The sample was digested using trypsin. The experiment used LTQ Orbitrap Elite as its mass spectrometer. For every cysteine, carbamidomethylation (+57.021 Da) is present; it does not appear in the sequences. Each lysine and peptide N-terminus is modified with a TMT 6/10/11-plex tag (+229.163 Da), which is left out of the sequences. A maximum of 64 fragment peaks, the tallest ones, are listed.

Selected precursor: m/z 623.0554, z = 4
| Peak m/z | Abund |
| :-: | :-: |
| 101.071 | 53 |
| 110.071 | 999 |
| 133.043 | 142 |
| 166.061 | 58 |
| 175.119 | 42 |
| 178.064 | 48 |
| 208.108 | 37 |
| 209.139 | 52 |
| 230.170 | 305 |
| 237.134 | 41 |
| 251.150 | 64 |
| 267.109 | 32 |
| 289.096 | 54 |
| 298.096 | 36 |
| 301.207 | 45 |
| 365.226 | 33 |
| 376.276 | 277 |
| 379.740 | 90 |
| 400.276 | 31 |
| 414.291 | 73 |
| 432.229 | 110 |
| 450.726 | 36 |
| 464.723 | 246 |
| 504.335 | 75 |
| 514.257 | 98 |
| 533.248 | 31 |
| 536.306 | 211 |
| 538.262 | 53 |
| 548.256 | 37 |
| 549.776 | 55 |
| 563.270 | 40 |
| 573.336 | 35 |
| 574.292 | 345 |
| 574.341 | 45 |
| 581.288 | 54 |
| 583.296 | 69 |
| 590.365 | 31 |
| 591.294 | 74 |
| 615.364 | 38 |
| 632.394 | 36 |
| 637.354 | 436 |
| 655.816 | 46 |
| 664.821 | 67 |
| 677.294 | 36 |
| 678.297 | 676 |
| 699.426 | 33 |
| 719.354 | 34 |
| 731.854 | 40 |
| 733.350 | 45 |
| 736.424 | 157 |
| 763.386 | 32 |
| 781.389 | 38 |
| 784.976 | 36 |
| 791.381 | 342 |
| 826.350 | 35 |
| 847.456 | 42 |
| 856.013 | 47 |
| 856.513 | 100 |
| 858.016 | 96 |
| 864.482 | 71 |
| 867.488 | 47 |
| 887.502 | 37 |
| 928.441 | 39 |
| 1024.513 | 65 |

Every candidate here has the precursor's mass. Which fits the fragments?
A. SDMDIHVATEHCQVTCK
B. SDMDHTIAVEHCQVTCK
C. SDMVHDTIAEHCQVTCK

It is A, SDMDIHVATEHCQVTCK. Matches (b and y ions) = 19 for A, 12 for B and 11 for C.

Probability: 0.99
What each peak is: y1 = 376.276, y2 = 536.306, y3 = 637.354, y4 = 736.424, y5 = 864.482, y6 = 1024.513, y7^2 = 581.288, y10^2 = 731.854, y11^2 = 781.389, b2 = 432.229, b3 = 563.270, b4 = 678.297, b5 = 791.381, b6 = 928.441, b6^2 = 464.723, b7^2 = 514.257, b8^2 = 549.776, b10^2 = 664.821, b11^2 = 733.350, y5-17 = 847.456, b9-18^2 = 591.294, b10-18^2 = 655.816, a5 = 763.386, internal-HV-28 = 209.139, internal-HV = 237.134, internal-IH = 251.150, internal-EH = 267.109, internal-CQ = 289.096, internal-HC = 298.096, imm(Q) = 101.071, imm(H) = 110.071, imm(C(cam)) = 133.043, whole tag = 230.170